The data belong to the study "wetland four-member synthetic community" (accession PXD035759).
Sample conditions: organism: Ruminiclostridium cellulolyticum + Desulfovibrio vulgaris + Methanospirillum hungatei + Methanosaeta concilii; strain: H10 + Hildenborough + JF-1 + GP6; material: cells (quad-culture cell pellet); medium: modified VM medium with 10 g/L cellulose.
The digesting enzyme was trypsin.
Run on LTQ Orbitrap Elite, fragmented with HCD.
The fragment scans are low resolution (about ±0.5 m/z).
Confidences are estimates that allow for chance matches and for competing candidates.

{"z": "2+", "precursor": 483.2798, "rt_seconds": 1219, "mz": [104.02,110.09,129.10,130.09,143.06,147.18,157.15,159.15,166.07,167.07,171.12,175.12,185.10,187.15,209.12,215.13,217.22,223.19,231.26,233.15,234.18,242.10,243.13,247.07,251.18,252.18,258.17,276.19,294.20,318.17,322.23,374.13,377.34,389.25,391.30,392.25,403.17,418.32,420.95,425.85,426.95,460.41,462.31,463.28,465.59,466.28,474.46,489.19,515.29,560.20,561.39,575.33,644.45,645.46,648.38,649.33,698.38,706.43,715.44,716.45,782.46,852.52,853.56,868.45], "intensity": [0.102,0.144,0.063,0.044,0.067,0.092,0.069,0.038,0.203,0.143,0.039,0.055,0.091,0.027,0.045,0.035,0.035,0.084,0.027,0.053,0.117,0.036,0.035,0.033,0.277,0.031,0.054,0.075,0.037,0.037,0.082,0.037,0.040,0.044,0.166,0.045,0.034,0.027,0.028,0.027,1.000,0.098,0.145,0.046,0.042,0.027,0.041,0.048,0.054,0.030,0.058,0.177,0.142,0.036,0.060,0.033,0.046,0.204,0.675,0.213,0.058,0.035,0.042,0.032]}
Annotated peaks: {"175.12": "y1", "515.29": "y4", "644.45": "y5", "715.44": "y6", "852.52": "y7", "426.95": "y7++", "251.18": "b2", "322.23": "b3", "157.15": "y1-H2O", "698.38": "y6-NH3", "233.15": "b2-H2O", "234.18": "b2-NH3", "223.19": "a2", "294.20": "a3", "110.09": "imm. H", "645.46": "y5 M+1", "716.45": "y6 M+1"}
Suggested sequence: IHAENILR (prob. 98%)
Mods: none
Molecular formula: C42H72N14O12
Precursor error: -0.4 ppm
Bonds covered: 5 of 7
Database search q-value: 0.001
Protein: ATP-dependent Clp protease proteolytic subunit (clpP, B8I8F5)
Protein positions: 138-145
Taxon: Ruminiclostridium cellulolyticum
Observed mass: 964.545 Da
Residues the ladder does not order: N5-L7